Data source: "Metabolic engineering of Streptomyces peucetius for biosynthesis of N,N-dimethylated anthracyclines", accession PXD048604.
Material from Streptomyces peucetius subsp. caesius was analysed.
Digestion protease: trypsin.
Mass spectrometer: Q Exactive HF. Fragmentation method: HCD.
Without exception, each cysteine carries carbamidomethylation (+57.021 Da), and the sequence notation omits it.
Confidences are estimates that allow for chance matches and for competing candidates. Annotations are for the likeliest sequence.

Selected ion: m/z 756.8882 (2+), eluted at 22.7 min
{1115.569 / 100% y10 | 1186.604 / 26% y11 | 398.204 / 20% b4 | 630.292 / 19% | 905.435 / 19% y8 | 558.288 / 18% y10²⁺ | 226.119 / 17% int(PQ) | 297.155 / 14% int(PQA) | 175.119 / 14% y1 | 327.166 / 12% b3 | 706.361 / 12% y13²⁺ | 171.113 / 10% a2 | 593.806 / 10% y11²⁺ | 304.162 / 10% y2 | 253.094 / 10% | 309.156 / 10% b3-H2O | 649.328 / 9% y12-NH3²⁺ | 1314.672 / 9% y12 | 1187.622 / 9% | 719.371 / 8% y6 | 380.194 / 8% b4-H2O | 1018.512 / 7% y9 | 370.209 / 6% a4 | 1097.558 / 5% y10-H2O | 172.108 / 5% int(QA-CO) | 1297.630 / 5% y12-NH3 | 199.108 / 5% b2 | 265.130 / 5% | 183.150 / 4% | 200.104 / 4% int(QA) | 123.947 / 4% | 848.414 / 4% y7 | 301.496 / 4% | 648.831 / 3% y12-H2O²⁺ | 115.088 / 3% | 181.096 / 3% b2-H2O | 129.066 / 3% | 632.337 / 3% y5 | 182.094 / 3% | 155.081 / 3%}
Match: TPQAPLGESAKEER 0.99
Calculated monoisotopic mass: 1511.7580 Da
Mass error: +2.6 ppm
Bonds covered: 11 of 13
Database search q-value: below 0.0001
Protein: Arginine repressor (argR, A0ABY6I586)
Position in protein: 87-100
Organism: Streptomyces peucetius
Precursor neutral mass: 1511.762 Da